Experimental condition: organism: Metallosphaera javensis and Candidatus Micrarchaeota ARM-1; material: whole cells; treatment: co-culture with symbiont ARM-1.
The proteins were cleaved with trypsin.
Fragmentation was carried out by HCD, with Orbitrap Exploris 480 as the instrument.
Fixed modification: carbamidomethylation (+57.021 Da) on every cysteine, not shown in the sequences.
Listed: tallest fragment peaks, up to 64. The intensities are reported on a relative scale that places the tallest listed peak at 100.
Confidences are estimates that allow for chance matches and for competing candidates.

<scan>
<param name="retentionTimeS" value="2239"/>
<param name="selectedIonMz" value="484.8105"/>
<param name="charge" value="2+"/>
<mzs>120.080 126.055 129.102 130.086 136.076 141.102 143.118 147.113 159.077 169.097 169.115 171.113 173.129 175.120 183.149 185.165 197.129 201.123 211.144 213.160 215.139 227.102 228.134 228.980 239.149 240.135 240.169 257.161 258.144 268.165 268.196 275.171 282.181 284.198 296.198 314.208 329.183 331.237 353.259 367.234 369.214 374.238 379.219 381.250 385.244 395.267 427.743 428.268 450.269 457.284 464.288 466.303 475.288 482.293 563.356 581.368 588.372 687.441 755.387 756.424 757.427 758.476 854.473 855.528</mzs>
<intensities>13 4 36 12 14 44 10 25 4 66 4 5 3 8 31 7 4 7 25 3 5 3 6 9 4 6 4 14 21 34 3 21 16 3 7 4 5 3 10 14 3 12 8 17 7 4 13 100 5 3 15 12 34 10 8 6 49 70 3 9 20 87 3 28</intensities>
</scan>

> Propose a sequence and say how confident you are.
LPAVITVQK
Est. probability: 99%

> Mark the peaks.
y1 147.113; y2 275.171; y3 374.238; y4 475.288; y5 588.372; y6 687.441; y7 758.476; y8 855.528; y8++ 428.268; b2 211.144; b3 282.181; b4 381.250; y1-H2O 129.102; y1-NH3 130.086; y2-H2O 257.161; y2-NH3 258.144; a2 183.149; internal PA-CO 141.102; internal AV-CO 143.118; internal PA 169.097; internal AV 171.113; internal TV-CO 173.129; internal VI-CO 185.165; internal IT-H2O 197.129; internal TV 201.123; internal VI 213.160; internal IT 215.139; internal VQ 228.134; internal PAV 268.165; internal AVI 284.198; internal VIT-H2O 296.198; internal VIT 314.208; internal TVQ 329.183; internal AVIT 385.244; internal PAVITV 581.368

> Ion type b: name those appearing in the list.
b2, b3 and b4.

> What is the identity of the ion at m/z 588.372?
That's y5 at m/z 588.372, in other words the last 5 residues (ITVQK), charge 1+.

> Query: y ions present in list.
y1, y2, y3, y4, y5, y6, y7 and y8.